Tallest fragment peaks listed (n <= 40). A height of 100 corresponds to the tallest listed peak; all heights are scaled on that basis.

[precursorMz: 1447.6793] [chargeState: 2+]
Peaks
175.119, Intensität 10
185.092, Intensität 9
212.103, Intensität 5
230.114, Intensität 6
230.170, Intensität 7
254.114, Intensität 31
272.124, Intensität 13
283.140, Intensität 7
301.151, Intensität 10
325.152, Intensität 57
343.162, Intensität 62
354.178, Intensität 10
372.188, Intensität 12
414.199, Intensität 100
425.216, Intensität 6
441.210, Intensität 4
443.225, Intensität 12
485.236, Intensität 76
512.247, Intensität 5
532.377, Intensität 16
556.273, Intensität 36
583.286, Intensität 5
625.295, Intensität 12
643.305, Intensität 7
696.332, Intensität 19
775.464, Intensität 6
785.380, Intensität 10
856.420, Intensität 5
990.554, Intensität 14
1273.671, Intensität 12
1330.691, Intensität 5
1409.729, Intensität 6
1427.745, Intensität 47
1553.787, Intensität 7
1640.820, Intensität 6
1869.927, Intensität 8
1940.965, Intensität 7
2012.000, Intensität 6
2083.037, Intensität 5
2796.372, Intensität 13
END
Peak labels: y1+ 175.119, b2+ 185.092, int(GPG) 212.103, int(ASA) 230.114, tag ion 230.170, b3-H2O+ 254.114, b3+ 272.124, int(ASAA) 301.151, b4-H2O+ 325.152, b4+ 343.162, b5+ 414.199, b6+ 485.236, y2+ 532.377, b7+ 556.273, b8-H2O+ 625.295, b8+ 643.305, b9-H2O+ 696.332, y5+ 775.464, b10+ 785.380, b11+ 856.420, y8+ 990.554, y11+ 1273.671, y12+ 1330.691, y13-H2O+ 1409.729, y13+ 1427.745, y15-H3PO4+ 1553.787, y16-H3PO4+ 1640.820, y19-H3PO4+ 1869.927, y20-H3PO4+ 1940.965, y21-H3PO4+ 2012.000, y22-H3PO4+ 2083.037
First choice: [+42.0106]-AASAAAASAAAASAASGS[+79.9663]PGPGEGSAGGEK[+229.1629]R 95%
Mods: acetylation on the N-terminus, phosphorylation on S18 and a TMT 6/10/11-plex tag on K30
Theoretical neutral mass: 2893.3406 Da
Intensity explained: 89%
Protein's organism: Homo sapiens
Measured neutral mass: 2893.344 Da

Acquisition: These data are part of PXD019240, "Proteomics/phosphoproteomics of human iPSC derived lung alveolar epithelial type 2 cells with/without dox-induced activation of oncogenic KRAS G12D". Sample species: Homo sapiens. The protease here was trypsin. Acquisition was done on Q Exactive HF-X. Processing: isotope clusters collapsed and converted to charge 1; other peaks left as measured.